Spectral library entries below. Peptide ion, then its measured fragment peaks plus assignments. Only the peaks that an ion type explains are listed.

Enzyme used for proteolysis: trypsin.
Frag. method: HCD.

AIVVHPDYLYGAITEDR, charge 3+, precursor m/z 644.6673
110.072|23% [immonium H]
136.076|100% [immonium Y]
157.134|33% [a(2)]
175.119|33% [y(1)]
185.128|14% [b(2)]
215.139|8% [int IT]
221.092|12% [int YG]
284.197|11% [b(3)]
290.146|15% [y(2)]
336.203|9% [int VVH]
343.198|11% [int GAIT]
419.186|14% [y(3)]
520.236|65% [y(4)]
520.324|24% [b(5)]
633.314|32% [y(5)]
704.360|19% [y(6)]
732.404|7% [b(7)]
761.379|70% [y(7)]
895.469|33% [b(8)]
924.439|29% [y(8)]
1008.558|33% [b(9)]
1037.518|9% [y(9)]
1228.630|11% [b(11)]
1299.670|14% [b(12)]
1412.652|13% [y(12)]
P(correct): 99%